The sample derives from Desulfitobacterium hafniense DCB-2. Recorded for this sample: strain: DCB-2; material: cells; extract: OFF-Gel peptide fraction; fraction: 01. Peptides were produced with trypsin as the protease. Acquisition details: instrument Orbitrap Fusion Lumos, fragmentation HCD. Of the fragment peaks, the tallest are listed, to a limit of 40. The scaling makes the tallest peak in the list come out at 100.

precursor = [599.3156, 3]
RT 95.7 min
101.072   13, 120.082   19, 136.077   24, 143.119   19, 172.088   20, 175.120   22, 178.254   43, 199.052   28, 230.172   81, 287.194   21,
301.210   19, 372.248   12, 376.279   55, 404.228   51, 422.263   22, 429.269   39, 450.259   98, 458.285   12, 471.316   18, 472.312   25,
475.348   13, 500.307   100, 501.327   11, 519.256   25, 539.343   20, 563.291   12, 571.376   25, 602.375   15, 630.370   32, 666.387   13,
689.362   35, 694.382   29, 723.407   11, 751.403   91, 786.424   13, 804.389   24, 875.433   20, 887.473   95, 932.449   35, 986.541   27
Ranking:
- [+229.1629]-GYPFGIGADGLDTGAR: 0.99
Modified residues: a TMT 6/10/11-plex tag on the N-terminus
Formula: C77[13C]4H123N20[15N]O25
Monoisotopic mass: 1794.9104 Da
Mass error: +8.1 ppm
Explained intensity: 48%
Bond coverage: 11 of 15
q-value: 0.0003
Protein's organism: Desulfitobacterium hafniense
Residues whose order the peaks leave open: P3-F4, G10-L11, T13-A15
Annotated peaks: immonium F (120.082), immonium Y (136.077), y1 (175.120), whole tag (230.172), b1 (287.194), y4 (404.228), a2 (422.263), b2 (450.259), y5 (519.256), a4 (666.387), y7 (689.362), b4 (694.382), a5 (723.407), b5 (751.403), y8 (804.389), y9 (875.433), y10 (932.449)